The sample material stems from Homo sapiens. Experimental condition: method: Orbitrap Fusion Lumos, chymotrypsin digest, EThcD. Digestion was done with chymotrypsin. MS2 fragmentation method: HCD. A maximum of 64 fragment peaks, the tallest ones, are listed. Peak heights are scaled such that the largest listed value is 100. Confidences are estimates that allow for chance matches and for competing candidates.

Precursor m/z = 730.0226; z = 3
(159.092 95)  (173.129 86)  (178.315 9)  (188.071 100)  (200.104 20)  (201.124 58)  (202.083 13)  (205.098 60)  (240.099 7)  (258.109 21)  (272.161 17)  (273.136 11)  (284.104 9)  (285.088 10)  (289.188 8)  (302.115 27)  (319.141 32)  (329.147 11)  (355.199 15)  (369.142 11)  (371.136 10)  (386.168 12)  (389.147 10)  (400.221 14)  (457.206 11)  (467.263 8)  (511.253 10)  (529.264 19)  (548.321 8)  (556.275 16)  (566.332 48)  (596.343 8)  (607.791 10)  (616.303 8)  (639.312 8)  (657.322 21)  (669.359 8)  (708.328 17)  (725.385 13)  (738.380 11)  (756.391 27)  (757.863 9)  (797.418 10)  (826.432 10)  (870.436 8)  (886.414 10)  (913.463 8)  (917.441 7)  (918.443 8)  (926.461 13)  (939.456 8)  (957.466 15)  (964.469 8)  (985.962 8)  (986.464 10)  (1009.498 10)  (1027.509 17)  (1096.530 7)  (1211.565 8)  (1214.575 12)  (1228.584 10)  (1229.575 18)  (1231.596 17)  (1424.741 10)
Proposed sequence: SLAQEQVGGSPEKLQETSNW (confidence 99%)
Monoisotopic mass: 2187.0444 Da
Order not shown by the fragments: S1-L2, P11-L14, Q15-S18
Fragment assignments:
- imm W, 159.092
- a2, 173.129
- y1, 205.098
- b2, 201.124
- y2, 319.141
- b7, 756.391
- y2-NH3, 302.115
- internal QE, 258.109
- b6, 657.322
- internal AQ, 200.104
- b5, 529.264
- b3, 272.161
- y13-NH3²⁺, 708.328
- y10, 1231.596
- b10, 957.466
- internal PEK, 355.199
- b4, 400.221
- internal PEKLQE, 725.385
- b18-H2O²⁺, 926.461
- internal SN, 202.083
- y10-NH3, 1214.575
- internal QEQ, 386.168
- internal AQE, 329.147
- b7-H2O, 738.380
- internal AQEQ, 457.206
- y3-NH3, 389.147
- b14, 1424.741
- b5-H2O, 511.253
- y18-NH3²⁺ M+1, 986.464
- y16-NH3²⁺, 886.414
- y10-NH3²⁺, 607.791
- y14-NH3²⁺, 757.863
- b9, 870.436
- b6-H2O, 639.312
- internal PEKLQ, 596.343
- y10²⁺, 616.303
- b10-H2O, 939.456
- y18-NH3²⁺, 985.962
- internal QE-H2O, 240.099